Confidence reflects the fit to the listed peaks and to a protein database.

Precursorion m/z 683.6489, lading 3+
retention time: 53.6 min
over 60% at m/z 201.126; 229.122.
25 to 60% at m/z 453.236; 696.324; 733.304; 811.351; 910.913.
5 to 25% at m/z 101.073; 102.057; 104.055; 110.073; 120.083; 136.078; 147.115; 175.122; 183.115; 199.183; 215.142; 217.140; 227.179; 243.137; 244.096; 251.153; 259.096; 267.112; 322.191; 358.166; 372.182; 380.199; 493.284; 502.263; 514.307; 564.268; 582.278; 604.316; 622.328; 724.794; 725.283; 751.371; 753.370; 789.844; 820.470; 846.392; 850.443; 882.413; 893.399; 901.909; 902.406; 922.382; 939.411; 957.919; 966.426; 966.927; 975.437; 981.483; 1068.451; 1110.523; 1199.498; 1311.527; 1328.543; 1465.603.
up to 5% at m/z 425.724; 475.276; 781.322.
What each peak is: [(175.12, "y1+ +R"), (322.19, "y2+ +F"), (453.24, "y3+ +M"), (582.28, "y4+ +E"), (696.32, "y5+ +N"), (811.35, "y6+ +D"), (939.41, "y7+ +Q"), (1068.45, "y8+ +E"), (1199.50, "y9+ +M"), (1328.54, "y10+ +E"), (1465.60, "y11+ +H"), (733.30, "y11++"), (789.84, "y12++ +L"), (846.39, "y13++ +L"), (910.91, "y14++ +E"), (975.44, "y15++ +E"), (229.12, "b2+ +VE"), (358.17, "b3+ +E"), (850.44, "b7+"), (425.72, "b7++"), (981.48, "b8+ +M"), (1110.52, "b9+ +E"), (564.27, "y4-H2O+"), (922.38, "y7-NH3+"), (1311.53, "y10-NH3+"), (724.79, "y11-NH3++"), (901.91, "y14-H2O++"), (902.41, "y14-NH3++"), (966.43, "y15-H2O++"), (966.93, "y15-NH3++"), (201.13, "a2+"), (199.18, "int(LL-CO)"), (215.14, "int(EL-CO)"), (227.18, "int(LL)"), (243.14, "int(EL)"), (244.10, "int(QD)"), (251.15, "int(LH)"), (259.10, "int(EE)"), (267.11, "int(HE)"), (372.18, "int(EEL)"), (380.20, "int(LHE)"), (493.28, "int(ELLH)"), (101.07, "immonium Q"), (102.06, "immonium E"), (104.06, "immonium M"), (110.07, "immonium H"), (120.08, "immonium F")]
Best candidate: VEELLHEMEQDNEMFR
Confidence: almost certain, 99%
Close rivals: n/a
Theoretical neutral mass: 2047.8979 Da; Precursor error: +13.1 ppm; Explained intensity: 87%; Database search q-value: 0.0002; Precursor neutral mass: 2047.925 Da; Order taken from the database: none

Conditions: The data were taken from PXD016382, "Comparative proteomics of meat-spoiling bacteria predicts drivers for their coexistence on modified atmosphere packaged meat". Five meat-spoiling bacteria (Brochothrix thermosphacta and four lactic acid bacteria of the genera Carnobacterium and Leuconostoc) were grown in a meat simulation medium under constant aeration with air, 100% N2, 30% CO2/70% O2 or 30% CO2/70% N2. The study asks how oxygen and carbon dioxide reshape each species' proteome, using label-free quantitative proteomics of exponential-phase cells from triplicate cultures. Recorded for this sample: material: bacterial cells; medium: meat simulation medium; time: exponential growth phase. Digested with trypsin. Data were collected with HCD fragmentation on Q Exactive HF-X.